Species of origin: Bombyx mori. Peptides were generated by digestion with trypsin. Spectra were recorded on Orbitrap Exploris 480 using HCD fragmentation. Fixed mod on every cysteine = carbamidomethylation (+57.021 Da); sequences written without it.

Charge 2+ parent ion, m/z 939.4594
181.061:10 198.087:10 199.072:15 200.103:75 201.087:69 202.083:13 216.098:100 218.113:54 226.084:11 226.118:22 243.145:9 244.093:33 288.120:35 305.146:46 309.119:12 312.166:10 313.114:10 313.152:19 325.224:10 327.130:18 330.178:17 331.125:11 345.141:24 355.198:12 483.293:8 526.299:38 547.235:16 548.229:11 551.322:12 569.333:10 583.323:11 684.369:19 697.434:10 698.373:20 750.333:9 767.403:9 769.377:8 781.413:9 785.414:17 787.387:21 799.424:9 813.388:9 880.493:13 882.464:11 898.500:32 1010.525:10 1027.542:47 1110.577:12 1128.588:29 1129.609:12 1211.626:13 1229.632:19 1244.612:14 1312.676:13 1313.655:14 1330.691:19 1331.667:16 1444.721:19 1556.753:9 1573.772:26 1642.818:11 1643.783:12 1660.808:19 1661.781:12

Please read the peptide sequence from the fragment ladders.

With a charge of 2+, the precursor at m/z 939.4594 amounts to 1876.904 Da as a neutral molecule.

y ladder from the C-terminus, baseline water + proton = 19.018:
y2 218.113: +199.095 = a gap consistent with A + Q
y3 305.146: +87.033 = S
y5 548.229: +243.083 = a gap consistent with D + Q, or E + N, or G + W
y7 750.333: +202.104 = tentatively T + T
Last y -> MH+ (whole peptide): 1127.58 = a gap of unknown composition

In the b series, reading runs from the N-terminus and begins at a proton (1.007):
b2 202.083: +201.076 = a gap consistent with N + S
b3 330.178: +128.095 = K
b5 526.299: +196.121 = a gap consistent with P + V
b6 583.323: +57.024 = G
b7 684.369: +101.046 = T
b8 785.414: +101.045 = T
b9 898.500: +113.086 = L/I
b10 1027.542: +129.042 = E
b11 1128.588: +101.046 = T
b12 1229.632: +101.044 = T
b13 1330.691: +101.059 = T
b14 1444.721: +114.030 = N
b15 1573.772: +129.051 = E
b16 1660.808: +87.036 = S
Step from the final b ion to the whole peptide (MH+ - H2O): 199.09 = a gap consistent with A + Q

These steps get as far as [201.076 Da]K[196.121 Da]GTTLETTTNES[199.095 Da], leaving the gaps open. Leu and Ile weigh the same, so both are written L.

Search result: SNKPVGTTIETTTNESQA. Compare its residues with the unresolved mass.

201.076 Da is SN, whose residues add up to 201.075.
196.121 Da is PV, whose residues add up to 196.121.
199.095 Da is QA, whose residues add up to 199.096.
Peptide mass: 1876.901 Da (calculated).

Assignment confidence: firm
Peaks accounted for: 216.098 is int. TN, 200.103 is y2-H2O, 201.087 is y2-NH3, 218.113 is y2, 1027.542 is b10, 305.146 is y3, 526.299 is b5, 288.120 is y3-NH3, 244.093 is int. NE, 898.500 is b9, 1128.588 is b11, 1573.772 is b15, 345.141 is int. TNE, 787.387 is b15++, 1444.721 is b14, 684.369 is b7, 1229.632 is b12, 313.152 is b3-NH3, 1330.691 is b13, 1660.808 is b16, 327.130 is int. TNE-H2O, 330.178 is b3, 785.414 is b8, 1313.655 is b13-NH3, 1312.676 is b13-H2O, 202.083 is b2, 880.493 is b9-H2O, 1211.626 is b12-H2O, 1643.783 is b16-NH3, 355.198 is int. PVGT, 1110.577 is b11-H2O, 583.323 is b6, 331.125 is int. NES, 226.084 is int. NE-H2O, 1642.818 is b16-H2O, 548.229 is y5, 312.166 is b3-H2O, 313.114 is int. NES-H2O, 569.333 is int. PVGTTI, 198.087 is int. TN-H2O, 325.224 is int. KPV, 1010.525 is b10-NH3, 243.145 is int. NK, 767.403 is b8-H2O, 1556.753 is b15-NH3, 750.333 is y7